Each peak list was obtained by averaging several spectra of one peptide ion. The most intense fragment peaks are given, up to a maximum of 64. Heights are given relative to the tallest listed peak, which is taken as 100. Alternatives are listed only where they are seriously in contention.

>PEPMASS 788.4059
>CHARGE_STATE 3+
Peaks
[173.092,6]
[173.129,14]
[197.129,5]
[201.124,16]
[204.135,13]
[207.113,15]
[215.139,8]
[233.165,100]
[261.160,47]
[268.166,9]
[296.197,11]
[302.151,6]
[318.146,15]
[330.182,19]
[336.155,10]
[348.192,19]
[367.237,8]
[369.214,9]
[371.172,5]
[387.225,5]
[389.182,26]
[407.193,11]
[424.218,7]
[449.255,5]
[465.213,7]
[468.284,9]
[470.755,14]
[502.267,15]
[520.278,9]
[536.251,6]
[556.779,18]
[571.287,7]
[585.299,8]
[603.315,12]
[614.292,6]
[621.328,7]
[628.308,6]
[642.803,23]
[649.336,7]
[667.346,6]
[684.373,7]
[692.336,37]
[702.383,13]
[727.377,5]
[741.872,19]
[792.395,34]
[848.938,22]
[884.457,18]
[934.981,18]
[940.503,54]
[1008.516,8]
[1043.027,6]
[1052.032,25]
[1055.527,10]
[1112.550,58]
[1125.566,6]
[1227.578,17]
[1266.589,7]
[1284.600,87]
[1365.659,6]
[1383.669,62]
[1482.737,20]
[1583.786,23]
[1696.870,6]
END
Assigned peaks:
mz,ion
204.135,y2+
424.218,y4+
571.287,y5+
628.308,y6+
727.377,y7+
940.503,y9+
470.755,y9++
1055.527,y10+
1112.550,y11+
556.779,y11++
1227.578,y12+
614.292,y12++
1284.600,y13+
642.803,y13++
1383.669,y14+
692.336,y14++
1482.737,y15+
741.872,y15++
1583.786,y16+
792.395,y16++
1696.870,y17+
848.938,y17++
884.457,y18++
934.981,y19++
1008.516,y20++
1052.032,y21++
1125.566,y22++
261.160,b2+
348.192,b3+
667.346,b6+
407.193,y4-NH3+
1266.589,y13-H2O+
1365.659,y14-H2O+
1043.027,y21-H2O++
330.182,b3-H2O+
649.336,b6-H2O+
233.165,a2+
173.092,internal-TA
173.129,internal-TV-CO
197.129,internal-LT-H2O
201.124,internal-TV
215.139,internal-LT
318.146,internal-SFT-H2O
336.155,internal-SFT
387.225,internal-TALT
Proposed peptides:
  IFSFTALTVVGDGN[Deamidated]GRVGFGYGK (confident, 99%)
Calculated monoisotopic mass: 2362.1957 Da | Matched intensity: 83% | Cleavages seen: 19 of 22 | Protein match: Small ribosomal subunit protein uS5 (rpsE, P0A7W1) | Location: 30-52 | Organism: Escherichia coli | Order taken from the database: G15-R16, G20-Y21, G22-K23

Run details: The biological source of the sample is Escherichia coli. Acquired with HCD fragmentation.